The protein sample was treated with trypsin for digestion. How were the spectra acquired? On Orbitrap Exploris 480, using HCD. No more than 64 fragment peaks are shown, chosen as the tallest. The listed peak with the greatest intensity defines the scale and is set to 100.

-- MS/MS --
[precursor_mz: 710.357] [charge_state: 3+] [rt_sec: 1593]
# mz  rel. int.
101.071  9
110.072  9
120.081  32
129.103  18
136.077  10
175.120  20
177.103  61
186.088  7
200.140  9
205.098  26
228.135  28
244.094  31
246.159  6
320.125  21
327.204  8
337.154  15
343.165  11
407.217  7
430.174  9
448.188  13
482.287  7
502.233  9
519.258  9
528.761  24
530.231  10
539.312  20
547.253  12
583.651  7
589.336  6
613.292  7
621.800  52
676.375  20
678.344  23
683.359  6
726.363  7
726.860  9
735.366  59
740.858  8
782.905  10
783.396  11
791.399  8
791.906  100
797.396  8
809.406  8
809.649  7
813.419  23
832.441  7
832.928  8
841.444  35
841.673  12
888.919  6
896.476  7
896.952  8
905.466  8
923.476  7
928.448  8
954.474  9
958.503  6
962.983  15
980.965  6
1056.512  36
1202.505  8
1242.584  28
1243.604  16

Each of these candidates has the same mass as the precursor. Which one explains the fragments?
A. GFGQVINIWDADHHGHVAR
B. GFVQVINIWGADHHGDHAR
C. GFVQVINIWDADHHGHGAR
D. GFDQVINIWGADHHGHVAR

Selected: D, GFDQVINIWGADHHGHVAR.

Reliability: near certain, 99%
Marked peaks: imm Q at 101.071, imm H at 110.072, imm F at 120.081, y_1 at 175.120, a_2 at 177.103, int(QV-CO) at 200.140, b_2 at 205.098, int(QV) at 228.135, int(DQ) at 244.094, y_2 at 246.159, b_3 at 320.125, int(VIN) at 327.204, int(DQV) at 343.165, y_7^2 at 407.217, b_4-H2O at 430.174, b_4 at 448.188, y_4 at 482.287, a_5 at 519.258, y_10^2 at 528.761, b_5-NH3 at 530.231, y_5 at 539.312, b_5 at 547.253, y_11-NH3^2 at 613.292, y_11^2 at 621.800, y_6 at 676.375, y_12^2 at 678.344, y_13-H2O^2 at 726.363, y_13-NH3^2 at 726.860, y_13^2 at 735.366, y_14-H2O^2 at 782.905, y_14-NH3^2 at 783.396, y_14^2 at 791.906, y_7 at 813.419, y_15-H2O^2 at 832.441, y_15-NH3^2 at 832.928, y_15^2 at 841.444, y_16-H2O^2 at 896.476, y_16-NH3^2 at 896.952, y_16^2 at 905.466, y_8 at 928.448, y_17-NH3^2 at 954.474, y_17^2 at 962.983, y_10 at 1056.512, y_11 at 1242.584